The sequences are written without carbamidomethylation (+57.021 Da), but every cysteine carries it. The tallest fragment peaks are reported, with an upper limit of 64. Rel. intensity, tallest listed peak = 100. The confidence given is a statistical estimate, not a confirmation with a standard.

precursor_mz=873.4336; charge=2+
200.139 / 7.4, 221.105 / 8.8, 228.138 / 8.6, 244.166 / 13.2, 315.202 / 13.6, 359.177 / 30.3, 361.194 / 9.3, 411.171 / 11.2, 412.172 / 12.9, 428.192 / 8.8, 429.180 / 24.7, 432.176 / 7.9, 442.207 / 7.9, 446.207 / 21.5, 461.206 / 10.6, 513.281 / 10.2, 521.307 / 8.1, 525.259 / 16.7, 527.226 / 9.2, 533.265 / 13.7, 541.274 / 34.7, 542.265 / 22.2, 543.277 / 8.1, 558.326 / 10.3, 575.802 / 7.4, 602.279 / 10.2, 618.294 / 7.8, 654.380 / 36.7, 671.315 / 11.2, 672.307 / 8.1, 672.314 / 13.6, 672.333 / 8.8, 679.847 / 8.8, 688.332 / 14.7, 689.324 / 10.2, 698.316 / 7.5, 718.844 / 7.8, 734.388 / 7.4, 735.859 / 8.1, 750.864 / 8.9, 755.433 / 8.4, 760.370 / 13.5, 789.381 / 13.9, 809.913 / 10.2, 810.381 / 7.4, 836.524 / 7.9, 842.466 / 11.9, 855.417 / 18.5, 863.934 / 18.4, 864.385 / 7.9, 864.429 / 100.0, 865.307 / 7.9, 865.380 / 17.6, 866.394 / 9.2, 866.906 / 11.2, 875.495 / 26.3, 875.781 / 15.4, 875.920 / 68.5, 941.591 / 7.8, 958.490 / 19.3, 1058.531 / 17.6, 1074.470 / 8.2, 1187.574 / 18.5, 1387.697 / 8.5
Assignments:
  200.139 a2
  228.138 b2
  244.166 y2
  315.202 y3
  359.177 b3
  428.192 b4-H2O
  429.180 b4-NH3
  446.207 b4
  461.206 internal-MSIE
  541.274 b5-H2O
  542.265 b5-NH3
  654.380 y6
  671.315 b6-NH3
  688.332 b6
  750.864 y14-H2O++
  755.433 y7
  789.381 b7
  842.466 y8
  864.429 precursor-H2O++
  1058.531 y10
  1074.470 b10-H2O
  1187.574 y11
  1387.697 y13
First choice: QVMSIETDSTPLEAPK [near certain]
Elemental formula: C74H124N18O28S | Monoisotopic mass: 1744.8553 Da | Precursor mass error: -1.5 ppm | Backbone bonds with an ion: 11 of 15 | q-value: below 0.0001

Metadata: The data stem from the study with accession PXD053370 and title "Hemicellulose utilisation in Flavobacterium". The origin of the sample is Flavobacterium sp. F52. Cultures harvested at mid-late growth, lysed by boiling in LDS buffer, single SDS-PAGE gel band excised, reduced/alkylated, trypsin digested; nanoLC-ESI-MS/MS on Orbitrap Fusion, 60 min gradient, 25 cm column; MaxQuant LFQ. The sample: material: whole cells; medium: minimal A medium with glucose. Proteins were subjected to digestion with trypsin. The mass spectrometer was Orbitrap Fusion.